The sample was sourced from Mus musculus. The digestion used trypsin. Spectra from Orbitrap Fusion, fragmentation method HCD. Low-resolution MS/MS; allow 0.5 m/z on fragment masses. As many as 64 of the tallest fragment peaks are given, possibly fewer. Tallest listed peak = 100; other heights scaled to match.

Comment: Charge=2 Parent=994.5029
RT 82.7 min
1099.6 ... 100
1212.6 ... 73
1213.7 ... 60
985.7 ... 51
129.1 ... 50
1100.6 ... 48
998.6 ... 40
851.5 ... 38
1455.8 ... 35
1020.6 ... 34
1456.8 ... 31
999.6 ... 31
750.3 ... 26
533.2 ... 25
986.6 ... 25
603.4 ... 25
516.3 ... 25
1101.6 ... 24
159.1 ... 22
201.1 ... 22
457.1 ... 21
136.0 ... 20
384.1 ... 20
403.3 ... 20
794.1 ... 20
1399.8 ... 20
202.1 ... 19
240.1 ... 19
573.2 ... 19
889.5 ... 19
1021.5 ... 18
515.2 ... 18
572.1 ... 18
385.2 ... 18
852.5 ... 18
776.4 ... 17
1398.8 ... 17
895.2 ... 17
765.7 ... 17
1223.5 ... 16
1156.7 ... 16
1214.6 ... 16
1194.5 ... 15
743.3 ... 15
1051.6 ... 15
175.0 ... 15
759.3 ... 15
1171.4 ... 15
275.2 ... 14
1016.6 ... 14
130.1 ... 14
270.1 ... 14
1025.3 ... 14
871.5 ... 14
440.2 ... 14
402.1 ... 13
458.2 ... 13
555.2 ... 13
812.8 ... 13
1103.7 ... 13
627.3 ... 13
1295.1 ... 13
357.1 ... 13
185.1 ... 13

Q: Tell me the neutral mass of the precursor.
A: By the relation M = (m/z − 1.00728) × 2, M is 1986.991 Da.

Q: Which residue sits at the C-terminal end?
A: K, that is, lysine.

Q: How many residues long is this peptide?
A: Peptide length = 17 residues.

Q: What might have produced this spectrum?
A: EASNMGWLTFTFSLQKK [99%]

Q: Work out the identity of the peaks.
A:
mz,ion
1099.6,y9
1212.6,y10
1213.7,y10 iso1
985.7,precursor-H2O(2+)
129.1,y1-H2O
1100.6,y9 iso1
998.6,y8
851.5,y7
1455.8,y12
1456.8,y12 iso1
999.6,y8 iso1
533.2,b5
603.4,y5
516.3,y4
159.1,Imm-W
201.1,b2
384.1,b4-H2O
403.3,y3
794.1,y13(2+)
573.2,b6-NH3
889.5,b8
515.2,b5-H2O
572.1,b6-H2O
852.5,y7 iso1
776.4,b7
1398.8,y11
759.3,b7-NH3
275.2,y2
270.1,b3-H2O
402.1,b4

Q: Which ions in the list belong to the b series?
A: b2, b4, b5, b7 and b8.

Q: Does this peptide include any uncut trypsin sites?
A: 1; cleavage was missed after K16.

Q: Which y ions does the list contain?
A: y2, y3, y4, y5, y7, y8, y9, y10, y11, y12 and y13.

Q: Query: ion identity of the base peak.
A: The signal at m/z 1099.6 corresponds to y9, namely the last 9 residues (TFTFSLQKK), charge 1+.